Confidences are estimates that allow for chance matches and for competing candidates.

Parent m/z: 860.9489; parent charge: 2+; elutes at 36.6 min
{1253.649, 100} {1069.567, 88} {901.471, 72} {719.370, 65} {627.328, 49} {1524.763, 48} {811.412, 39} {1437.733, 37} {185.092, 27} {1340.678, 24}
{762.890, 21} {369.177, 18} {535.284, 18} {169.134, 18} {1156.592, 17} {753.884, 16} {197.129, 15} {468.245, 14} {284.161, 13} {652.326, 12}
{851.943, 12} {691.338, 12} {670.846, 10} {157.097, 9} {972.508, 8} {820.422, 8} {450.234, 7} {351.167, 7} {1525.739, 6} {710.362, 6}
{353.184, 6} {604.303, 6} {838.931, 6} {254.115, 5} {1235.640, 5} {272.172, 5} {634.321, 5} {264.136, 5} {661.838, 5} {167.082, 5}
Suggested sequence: VPSPSPSPAPLSGSSTPR (confidence 99%)
Calculated monoisotopic mass: 1719.8792 Da; Precursor error: +2.4 ppm; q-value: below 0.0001; Taxon: Sordaria macrospora; Observed mass: 1719.883 Da; Stretches of unproven order: P10-L11, G13-T16, P17-R18
Ions assigned: 1253.649: y13 | 1069.567: y11 | 901.471: y9 | 719.370: y15++ | 627.328: y13++ | 1524.763: y16 | 811.412: y17++ | 1437.733: y15 | 185.092: internal PS | 1340.678: y14 | 762.890: y16++ | 369.177: internal PSPS | 535.284: y11++ | 169.134: a2 | 1156.592: y12 | 753.884: y16-H2O++ | 197.129: b2 | 468.245: b5 | 284.161: b3 | 652.326: b7 | 851.943: precursor-H2O++ | 691.338: y7 | 670.846: y14++ | 157.097: internal PS-CO | 972.508: y10 | 820.422: b9 | 450.234: b5-H2O | 710.362: y15-H2O++ | 353.184: internal PSPA | 604.303: y6 | 1235.640: y13-H2O | 272.172: y2 | 634.321: b7-H2O | 661.838: y14-H2O++ | 167.082: internal PS-H2O

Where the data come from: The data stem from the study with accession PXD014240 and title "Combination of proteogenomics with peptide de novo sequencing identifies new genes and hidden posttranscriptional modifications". Organism: Sordaria macrospora. The sample: strain: R19027 (wild type); genotype: wild type; genome: PRJNA391581; material: mycelium; time: 7 days; medium: BMM liquid medium; method: trypsin digestion, pH 8. Protease: trypsin.